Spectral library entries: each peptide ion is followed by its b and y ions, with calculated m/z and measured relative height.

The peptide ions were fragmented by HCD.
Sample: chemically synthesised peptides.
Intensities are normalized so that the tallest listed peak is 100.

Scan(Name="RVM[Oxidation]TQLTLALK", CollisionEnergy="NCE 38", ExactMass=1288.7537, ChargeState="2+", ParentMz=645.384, peaks=[(1143.655, 10, "b_10"), (1030.571, 22, "b_9"), (959.534, 13, "b_8"), (846.450, 25, "b_7"), (745.403, 8, "b_6"), (632.318, 19, "b_5"), (423.729, 12, "b_7^2"), (331.234, 10, "y_3"), (316.663, 6, "b_5^2"), (260.197, 26, "y_2"), (147.113, 100, "y_1")])

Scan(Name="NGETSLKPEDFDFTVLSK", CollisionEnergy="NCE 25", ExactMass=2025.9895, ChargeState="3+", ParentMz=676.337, peaks=[(1425.726, 1, "y_12"), (1333.591, 1, "b_12"), (1297.631, 22, "y_11"), (1218.564, 1, "b_11"), (1200.578, 1, "y_10"), (1071.536, 5, "y_9"), (956.981, 18, "y_17^2"), (956.509, 5, "y_8"), (928.470, 21, "y_16^2"), (863.949, 100, "y_15^2"), (813.425, 33, "y_14^2"), (809.440, 16, "y_7"), (791.357, 1, "b_14^2"), (769.909, 10, "y_13^2"), (740.833, 1, "b_13^2"), (730.373, 1, "b_7"), (713.367, 18, "y_12^2"), (694.413, 15, "y_6"), (667.299, 2, "b_12^2"), (649.319, 16, "y_11^2"), (602.278, 2, "b_6"), (600.793, 1, "y_10^2"), (547.345, 10, "y_5"), (536.251, 1, "b_10^2"), (489.194, 2, "b_5"), (478.758, 2, "y_8^2"), (446.297, 4, "y_4"), (405.224, 1, "y_7^2"), (402.162, 6, "b_4"), (365.690, 1, "b_7^2"), (347.710, 3, "y_6^2"), (347.229, 7, "y_3"), (301.114, 38, "b_3"), (234.145, 9, "y_2"), (172.072, 29, "b_2"), (147.113, 2, "y_1")])

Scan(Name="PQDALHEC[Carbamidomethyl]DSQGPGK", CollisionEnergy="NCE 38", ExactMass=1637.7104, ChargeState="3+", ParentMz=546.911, peaks=[(977.399, 34, "y_9"), (848.357, 36, "y_8"), (707.307, 23, "y_13^2"), (688.326, 20, "y_7"), (573.299, 41, "y_6"), (557.733, 28, "y_10^2"), (525.267, 19, "b_5"), (412.183, 20, "b_4"), (358.208, 78, "y_4"), (341.146, 23, "b_3"), (301.187, 100, "y_3"), (226.119, 47, "b_2"), (204.134, 26, "y_2"), (147.113, 94, "y_1")])

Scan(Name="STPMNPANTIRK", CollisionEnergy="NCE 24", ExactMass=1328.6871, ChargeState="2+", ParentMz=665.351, peaks=[(1141.615, 7, "y_10"), (913.521, 8, "y_8"), (799.478, 16, "y_7"), (621.835, 1, "y_11^2"), (571.311, 100, "y_10^2"), (531.223, 3, "b_5"), (457.264, 3, "y_8^2"), (189.087, 3, "b_2")])

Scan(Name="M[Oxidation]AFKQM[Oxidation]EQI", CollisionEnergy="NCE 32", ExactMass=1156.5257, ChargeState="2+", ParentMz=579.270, peaks=[(1026.438, 14, "b_8"), (1010.498, 8, "y_8"), (939.460, 43, "y_7"), (898.380, 60, "b_7"), (792.392, 31, "y_6"), (769.337, 38, "b_6"), (664.297, 5, "y_5"), (622.302, 37, "b_5"), (536.238, 7, "y_4"), (513.723, 16, "b_8^2"), (494.243, 12, "b_4"), (470.234, 5, "y_7^2"), (449.694, 61, "b_7^2"), (389.203, 4, "y_3"), (385.172, 32, "b_6^2"), (366.148, 77, "b_3"), (311.655, 7, "b_5^2"), (260.160, 24, "y_2"), (219.080, 100, "b_2"), (132.102, 35, "y_1")])

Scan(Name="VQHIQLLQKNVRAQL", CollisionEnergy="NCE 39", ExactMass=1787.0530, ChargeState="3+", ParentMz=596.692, peaks=[(1423.874, 9, "y_12"), (1310.790, 32, "y_11"), (1182.732, 21, "y_10"), (1069.648, 35, "y_9"), (956.564, 54, "y_8"), (832.504, 4, "b_7"), (828.505, 70, "y_7"), (780.970, 9, "y_13^2"), (719.420, 25, "b_6"), (712.441, 7, "y_12^2"), (700.410, 100, "y_6"), (655.899, 8, "y_11^2"), (651.388, 1, "b_11^2"), (606.336, 35, "b_5"), (591.870, 5, "y_10^2"), (586.367, 37, "y_5"), (535.327, 4, "y_9^2"), (487.299, 24, "y_4"), (478.785, 2, "y_8^2"), (478.277, 22, "b_4"), (414.756, 7, "y_7^2"), (365.193, 71, "b_3"), (360.214, 2, "b_6^2"), (331.198, 2, "y_3"), (303.672, 9, "b_5^2"), (260.160, 3, "y_2"), (239.642, 1, "b_4^2"), (228.134, 19, "b_2"), (132.102, 11, "y_1")])

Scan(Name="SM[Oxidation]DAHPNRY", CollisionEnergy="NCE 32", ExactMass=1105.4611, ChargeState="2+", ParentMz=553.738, peaks=[(872.401, 24, "y_7"), (757.374, 11, "y_6"), (686.337, 27, "y_5"), (558.198, 11, "b_5"), (549.278, 100, "y_4"), (510.222, 5, "y_8^2"), (463.201, 4, "b_8^2"), (452.225, 4, "y_3"), (436.704, 10, "y_7^2"), (421.139, 5, "b_4"), (379.191, 8, "y_6^2"), (350.102, 14, "b_3"), (343.672, 8, "y_5^2"), (338.182, 3, "y_2"), (235.075, 5, "b_2"), (182.081, 3, "y_1")])

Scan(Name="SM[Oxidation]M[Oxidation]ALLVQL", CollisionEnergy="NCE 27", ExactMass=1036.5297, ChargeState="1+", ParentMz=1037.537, peaks=[(906.442, 16, "b_8"), (778.384, 71, "b_7"), (679.315, 100, "b_6"), (566.231, 99, "b_5"), (453.147, 82, "b_4"), (382.110, 27, "b_3"), (260.160, 5, "y_2"), (235.075, 8, "b_2")])

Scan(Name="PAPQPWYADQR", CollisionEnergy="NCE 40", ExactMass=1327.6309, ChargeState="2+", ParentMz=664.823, peaks=[(1231.585, 3, "y_10"), (1160.548, 8, "y_9"), (1063.496, 2, "y_8"), (935.437, 82, "y_7"), (838.384, 15, "y_6"), (652.305, 24, "y_5"), (489.242, 11, "y_4"), (468.222, 7, "y_7^2"), (418.204, 5, "y_3"), (394.208, 2, "b_4"), (303.178, 100, "y_2"), (266.150, 5, "b_3"), (175.119, 29, "y_1"), (169.097, 30, "b_2")])

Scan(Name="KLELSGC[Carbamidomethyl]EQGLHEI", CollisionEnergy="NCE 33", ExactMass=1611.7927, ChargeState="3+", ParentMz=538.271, peaks=[(1215.604, 2, "b_11"), (1102.520, 2, "b_10"), (1042.462, 2, "y_9"), (917.440, 21, "b_8"), (825.410, 26, "y_7"), (788.397, 44, "b_7"), (741.356, 3, "b_13^2"), (696.367, 26, "y_6"), (676.835, 3, "b_12^2"), (628.366, 56, "b_6"), (571.345, 33, "b_5"), (568.309, 100, "y_5"), (551.763, 3, "b_10^2"), (511.287, 14, "y_4"), (493.224, 4, "y_8^2"), (484.313, 42, "b_4"), (459.223, 4, "b_8^2"), (398.203, 84, "y_3"), (394.702, 2, "b_7^2"), (371.229, 30, "b_3"), (348.687, 4, "y_6^2"), (286.176, 3, "b_5^2"), (284.658, 2, "y_5^2"), (261.145, 4, "y_2"), (242.186, 12, "b_2"), (132.102, 11, "y_1")])

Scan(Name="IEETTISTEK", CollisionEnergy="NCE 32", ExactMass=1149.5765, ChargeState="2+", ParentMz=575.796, peaks=[(1037.500, 50, "y_9"), (908.457, 100, "y_8"), (779.415, 42, "y_7"), (678.367, 23, "y_6"), (577.319, 21, "y_5"), (519.253, 4, "y_9^2"), (473.224, 3, "b_4"), (464.235, 51, "y_4"), (377.203, 15, "y_3"), (372.177, 10, "b_3"), (276.155, 9, "y_2"), (243.134, 100, "b_2"), (147.113, 28, "y_1")])

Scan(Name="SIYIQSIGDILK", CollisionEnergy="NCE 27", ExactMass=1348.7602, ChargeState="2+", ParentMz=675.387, peaks=[(1149.651, 62, "y_10"), (1090.578, 1, "b_10"), (986.588, 53, "y_9"), (977.494, 1, "b_9"), (873.504, 86, "y_8"), (805.445, 1, "b_7"), (745.445, 83, "y_7"), (692.361, 4, "b_6"), (658.413, 21, "y_6"), (605.329, 6, "b_5"), (575.329, 24, "y_10^2"), (545.329, 47, "y_5"), (493.798, 5, "y_9^2"), (488.308, 9, "y_4"), (477.271, 20, "b_4"), (437.256, 10, "y_8^2"), (373.281, 12, "y_3"), (364.187, 100, "b_3"), (260.197, 19, "y_2"), (201.123, 50, "b_2"), (147.113, 16, "y_1")])